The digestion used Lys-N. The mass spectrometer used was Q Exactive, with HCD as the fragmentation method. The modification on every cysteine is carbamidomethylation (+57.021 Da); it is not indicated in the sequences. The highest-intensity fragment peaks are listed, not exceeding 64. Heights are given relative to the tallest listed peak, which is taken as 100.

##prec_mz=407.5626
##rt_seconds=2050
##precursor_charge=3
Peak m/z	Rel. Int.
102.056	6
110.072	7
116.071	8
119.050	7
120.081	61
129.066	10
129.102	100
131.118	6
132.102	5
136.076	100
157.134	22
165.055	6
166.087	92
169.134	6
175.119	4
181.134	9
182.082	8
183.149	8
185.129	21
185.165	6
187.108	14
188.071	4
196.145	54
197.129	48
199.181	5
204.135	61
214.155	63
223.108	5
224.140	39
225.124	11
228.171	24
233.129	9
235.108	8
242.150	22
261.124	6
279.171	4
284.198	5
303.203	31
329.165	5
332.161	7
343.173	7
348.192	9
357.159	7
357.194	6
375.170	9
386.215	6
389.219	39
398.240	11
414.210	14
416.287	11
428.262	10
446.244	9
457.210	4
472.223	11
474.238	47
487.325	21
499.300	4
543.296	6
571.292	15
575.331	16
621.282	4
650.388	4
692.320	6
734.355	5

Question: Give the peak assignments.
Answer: 204.14 (y2+); 303.20 (y3+); 416.29 (y4+); 487.33 (y5+); 650.39 (y6+); 375.17 (b3+); 474.24 (b4+); 571.29 (b5+); 734.36 (b6+); 187.11 (y2-NH3+); 357.16 (b3-H2O+); 457.21 (b4-NH3+); 446.24 (a4+); 543.30 (a5+); 284.20 (int(AIV)); 332.16 (int(PYA)); 348.19 (int(YAI)); 136.08 (Imm-Y)

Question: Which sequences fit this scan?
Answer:
* KMDVPYAIVKG (prob. 99%)